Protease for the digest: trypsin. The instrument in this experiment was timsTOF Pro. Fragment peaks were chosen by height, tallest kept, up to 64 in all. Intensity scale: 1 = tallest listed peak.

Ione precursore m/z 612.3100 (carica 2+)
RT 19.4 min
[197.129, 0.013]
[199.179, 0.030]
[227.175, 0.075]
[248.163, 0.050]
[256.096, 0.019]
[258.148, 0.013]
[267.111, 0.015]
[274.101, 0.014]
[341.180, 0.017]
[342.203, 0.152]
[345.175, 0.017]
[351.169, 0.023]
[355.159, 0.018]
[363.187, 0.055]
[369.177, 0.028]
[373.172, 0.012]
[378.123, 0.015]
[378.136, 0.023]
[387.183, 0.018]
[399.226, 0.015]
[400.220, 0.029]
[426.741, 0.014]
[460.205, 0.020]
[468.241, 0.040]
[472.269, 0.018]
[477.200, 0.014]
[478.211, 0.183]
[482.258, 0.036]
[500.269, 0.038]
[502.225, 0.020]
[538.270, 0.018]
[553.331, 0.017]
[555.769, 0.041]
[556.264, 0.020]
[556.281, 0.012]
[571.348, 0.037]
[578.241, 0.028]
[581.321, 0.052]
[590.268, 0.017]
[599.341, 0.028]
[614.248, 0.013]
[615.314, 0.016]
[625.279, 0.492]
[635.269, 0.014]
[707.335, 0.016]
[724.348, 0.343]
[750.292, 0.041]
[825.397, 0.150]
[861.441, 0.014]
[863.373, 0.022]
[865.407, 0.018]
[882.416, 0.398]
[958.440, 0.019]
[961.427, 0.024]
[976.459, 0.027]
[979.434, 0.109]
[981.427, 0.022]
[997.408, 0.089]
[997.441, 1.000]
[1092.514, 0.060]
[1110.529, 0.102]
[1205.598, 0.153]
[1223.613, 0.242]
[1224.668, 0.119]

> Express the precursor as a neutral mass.
First m/z − 1.00728, then × 2: 1222.605 Da.

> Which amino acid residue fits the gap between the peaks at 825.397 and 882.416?
Between the peaks lies a gap of 57.019, matching glycine (G), for which the residue mass is 57.021.

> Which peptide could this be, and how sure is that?
LLDGTVFDDTK
ID confidence: very high
Not ruled out: n/a

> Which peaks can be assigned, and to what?
199.179,a2
227.175,b2
248.163,y2
274.101,internal-DGT
342.203,b3
345.175,y3-H2O
363.187,y3
373.172,internal-DGTV
399.226,b4
460.205,y4-H2O
477.200,internal-VFDD
478.211,y4
482.258,b5-H2O
500.269,b5
555.769,y10++
571.348,a6
581.321,b6-H2O
599.341,b6
625.279,y5
724.348,y6
825.397,y7
861.441,b8
882.416,y8
958.440,b9-H2O
976.459,b9
979.434,y9-H2O
997.441,y9
1092.514,y10-H2O
1110.529,y10
1223.613,p

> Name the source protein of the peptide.
Peptidyl-prolyl cis-trans isomerase (Amuc_1282, B2URM2), residues 176 to 186.

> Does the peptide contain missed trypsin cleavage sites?
Count: 0.

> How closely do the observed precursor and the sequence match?
Taking 612.3113 as the calculated m/z, the error equals -2.2 ppm.